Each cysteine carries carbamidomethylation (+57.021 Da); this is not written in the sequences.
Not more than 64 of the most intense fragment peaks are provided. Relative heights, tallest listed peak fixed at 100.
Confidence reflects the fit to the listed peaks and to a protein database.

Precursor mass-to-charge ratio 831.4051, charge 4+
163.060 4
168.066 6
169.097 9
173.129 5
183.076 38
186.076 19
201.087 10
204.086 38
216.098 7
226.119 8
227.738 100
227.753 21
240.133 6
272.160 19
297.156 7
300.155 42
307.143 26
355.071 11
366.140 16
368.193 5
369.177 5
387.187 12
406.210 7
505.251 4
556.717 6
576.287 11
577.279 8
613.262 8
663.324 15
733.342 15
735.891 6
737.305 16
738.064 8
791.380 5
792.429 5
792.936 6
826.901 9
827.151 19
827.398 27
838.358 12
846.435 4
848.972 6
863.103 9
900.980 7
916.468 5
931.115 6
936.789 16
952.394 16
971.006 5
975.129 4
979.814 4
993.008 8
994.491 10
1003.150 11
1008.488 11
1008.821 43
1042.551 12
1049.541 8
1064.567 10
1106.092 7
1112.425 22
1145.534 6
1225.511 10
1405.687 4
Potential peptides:
  [+42.0106]-SAVSQPQAAHAPLEKPASTAILCNTCGNVCK	90%
Modified residues: acetylation on the N-terminus
Elemental formula: C138H228N42O47S3
Calculated monoisotopic mass: 3321.5904 Da
Share of listed intensity explained: 46%
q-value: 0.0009
Order not shown by the fragments: S1-A2, P6-A20, G27-N28, C30-K31
Ions assigned: 183.076: b2-H2O, 201.087: b2, 272.160: a3, 297.156: internal PQA, 300.155: b3, 307.143: y2, 368.193: internal PQAA, 369.177: b4-H2O, 387.187: b4, 406.210: y3, 505.251: internal PQAAH, 556.717: y9++, 576.287: internal PQAAHA, 577.279: y5, 613.262: y10++, 737.305: y6, 826.901: prec-H2O++++, 827.151: prec-NH3++++, 827.398: prec-NH3++++ 13C, 838.358: y7, 936.789: y26+++, 952.394: y8, 993.008: b20++, 1008.488: y28+++, 1049.541: b21++, 1106.092: b22++, 1112.425: y9, 1225.511: y10

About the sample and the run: Digest: trypsin. Fragmentation technique: HCD.